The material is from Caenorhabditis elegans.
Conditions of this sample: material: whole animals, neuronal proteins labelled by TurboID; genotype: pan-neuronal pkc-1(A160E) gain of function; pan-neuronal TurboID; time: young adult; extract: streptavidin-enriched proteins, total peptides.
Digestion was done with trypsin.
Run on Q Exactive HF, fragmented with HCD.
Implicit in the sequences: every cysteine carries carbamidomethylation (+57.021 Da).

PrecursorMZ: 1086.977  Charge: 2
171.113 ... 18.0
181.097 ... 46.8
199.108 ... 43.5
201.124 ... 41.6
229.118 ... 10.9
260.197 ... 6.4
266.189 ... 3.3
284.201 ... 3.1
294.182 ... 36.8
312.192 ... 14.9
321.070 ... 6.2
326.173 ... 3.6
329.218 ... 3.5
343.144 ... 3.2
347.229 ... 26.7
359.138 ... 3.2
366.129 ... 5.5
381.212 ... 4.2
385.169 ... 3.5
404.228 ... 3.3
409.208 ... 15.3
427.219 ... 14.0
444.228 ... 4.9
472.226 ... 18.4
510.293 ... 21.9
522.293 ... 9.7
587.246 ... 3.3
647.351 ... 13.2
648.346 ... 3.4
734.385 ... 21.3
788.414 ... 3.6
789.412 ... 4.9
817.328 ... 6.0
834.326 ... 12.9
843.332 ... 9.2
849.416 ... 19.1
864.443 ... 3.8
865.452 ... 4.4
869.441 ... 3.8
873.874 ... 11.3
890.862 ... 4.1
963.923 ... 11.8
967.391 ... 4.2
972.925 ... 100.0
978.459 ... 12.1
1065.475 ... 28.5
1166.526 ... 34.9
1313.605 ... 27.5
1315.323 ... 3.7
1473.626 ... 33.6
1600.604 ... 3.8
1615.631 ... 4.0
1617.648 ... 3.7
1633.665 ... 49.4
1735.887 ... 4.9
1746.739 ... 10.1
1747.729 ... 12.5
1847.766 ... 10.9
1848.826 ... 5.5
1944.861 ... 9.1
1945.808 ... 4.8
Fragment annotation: y2 = 260.197; y3 = 347.229; y4 = 510.293; y5 = 647.351; y6 = 734.385; y7 = 849.416; y8 = 978.459; y9 = 1065.475; y10 = 1166.526; y11 = 1313.605; y12 = 1473.626; y13 = 1633.665; y13 2+ = 817.328; y14 = 1746.739; y14 2+ = 873.874; y15 = 1847.766; y16 = 1944.861; y16 2+ = 972.925; b2 = 229.118; b3 = 326.173; b4 = 427.219; y3-H2O = 329.218; y13-H2O = 1615.631; y16-H2O 2+ = 963.923; b4-H2O = 409.208; b5-H2O = 522.293; a2 = 201.124; internal PT-CO = 171.113; internal PT-H2O = 181.097; internal PT = 199.108; internal IPT-H2O = 294.182; internal IPT = 312.192; internal CC = 321.070; internal PTLC = 472.226; y14 M+1 = 1747.729
Candidate sequences:
  DIPTLCCFTSEDSHYSIK - 90%
Mods: only the fixed ones
Molecular formula: C93H141N23O33S2
Share of listed intensity explained: 86%
Order not fixed by the main ion series: D1-I2, I17-K18